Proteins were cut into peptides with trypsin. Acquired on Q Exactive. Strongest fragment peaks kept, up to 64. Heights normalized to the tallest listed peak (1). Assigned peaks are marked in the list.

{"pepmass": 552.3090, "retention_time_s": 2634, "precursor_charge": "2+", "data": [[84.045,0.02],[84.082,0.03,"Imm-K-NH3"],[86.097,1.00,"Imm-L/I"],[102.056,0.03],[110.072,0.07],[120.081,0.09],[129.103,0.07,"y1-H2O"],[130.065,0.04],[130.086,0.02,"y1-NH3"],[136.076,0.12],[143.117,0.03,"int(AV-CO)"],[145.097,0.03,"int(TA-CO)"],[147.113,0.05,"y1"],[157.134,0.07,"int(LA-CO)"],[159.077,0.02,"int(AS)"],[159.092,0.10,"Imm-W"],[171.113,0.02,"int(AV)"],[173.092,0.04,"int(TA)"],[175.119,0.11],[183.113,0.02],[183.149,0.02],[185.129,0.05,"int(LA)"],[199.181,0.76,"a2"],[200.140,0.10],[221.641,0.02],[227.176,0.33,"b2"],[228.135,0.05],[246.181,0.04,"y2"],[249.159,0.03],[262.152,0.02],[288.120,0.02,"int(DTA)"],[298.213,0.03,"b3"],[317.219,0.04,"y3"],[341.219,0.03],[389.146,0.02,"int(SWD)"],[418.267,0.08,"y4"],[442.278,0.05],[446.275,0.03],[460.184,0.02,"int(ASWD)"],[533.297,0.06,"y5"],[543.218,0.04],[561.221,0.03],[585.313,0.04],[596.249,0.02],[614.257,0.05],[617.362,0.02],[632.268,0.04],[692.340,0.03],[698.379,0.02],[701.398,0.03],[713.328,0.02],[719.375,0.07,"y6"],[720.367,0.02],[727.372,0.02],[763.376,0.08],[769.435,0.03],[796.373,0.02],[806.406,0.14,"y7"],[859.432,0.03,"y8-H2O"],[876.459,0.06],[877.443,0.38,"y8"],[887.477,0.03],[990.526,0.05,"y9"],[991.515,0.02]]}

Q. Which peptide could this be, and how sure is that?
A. LLASWDTAVK (confidence 99%)
Probable second peptide in the scan: NLLAMDATVR [z=2] - y1 175.12, b2 228.14, b3 341.22, y4 446.28, y6 692.34, y7 763.38, y8 876.46